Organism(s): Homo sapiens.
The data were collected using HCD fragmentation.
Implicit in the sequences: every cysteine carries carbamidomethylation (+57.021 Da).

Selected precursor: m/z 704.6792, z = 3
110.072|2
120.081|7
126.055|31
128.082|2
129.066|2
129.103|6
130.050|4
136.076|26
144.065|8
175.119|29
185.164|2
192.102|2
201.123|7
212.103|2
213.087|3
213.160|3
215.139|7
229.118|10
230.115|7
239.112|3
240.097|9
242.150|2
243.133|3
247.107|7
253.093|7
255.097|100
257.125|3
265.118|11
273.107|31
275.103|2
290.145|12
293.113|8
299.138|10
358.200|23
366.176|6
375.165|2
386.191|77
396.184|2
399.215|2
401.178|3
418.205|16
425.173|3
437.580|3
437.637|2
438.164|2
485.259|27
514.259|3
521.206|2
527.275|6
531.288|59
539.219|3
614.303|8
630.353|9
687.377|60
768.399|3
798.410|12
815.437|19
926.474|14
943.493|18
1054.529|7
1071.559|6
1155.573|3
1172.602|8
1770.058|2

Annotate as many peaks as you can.
255.097 [b2-H2O]; 386.191 [b3]; 687.377 [y6]; 531.288 [y4]; 273.107 [b2]; 175.119 [y1]; 485.259 [b4]; 136.076 [imm Y]; 358.200 [a3]; 815.437 [y7]; 943.493 [y8]; 418.205 [y3]; 926.474 [y8-NH3]; 290.145 [y2]; 798.410 [y7-NH3]; 265.118 [internal YT]; 229.118 [internal VE]; 630.353 [y5]; 144.065 [b1]; 293.113 [internal EY]; 1172.602 [y10]; 614.303 [b5]; 247.107 [internal YT-H2O]; 201.123 [internal VE-CO]; 1054.529 [y9-NH3]; 215.139 [internal EL-CO]; 230.115 [internal TQ]; 527.275 [y9-H2O^2+]; 1071.559 [y9]; 401.178 [y3-NH3]; 243.133 [internal EL]; 514.259 [y4-NH3]; 213.160 [internal LV]; 257.125 [internal QQ]; 1155.573 [y10-NH3]; 185.164 [internal LV-CO]; 242.150 [internal LQ]; 275.103 [internal EY-H2O]; 212.103 [internal TQ-H2O]; 399.215 [y7-H2O^2+]

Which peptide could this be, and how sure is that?
(+42.01)-TELVEYYTQQQGVLQDR (prob. 99%)

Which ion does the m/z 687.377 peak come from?
The peak at m/z 687.377 is assigned to y6, which represents the last 6 residues (GVLQDR), charge 1+.

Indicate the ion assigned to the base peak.
The identity of the m/z 255.097 peak is b2-H2O: the first 2 residues (TE), charge 1+ after loss of water.

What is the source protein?
Tyrosine-protein phosphatase non-receptor type 6 (PTPN6, P29350), residues 73 to 89.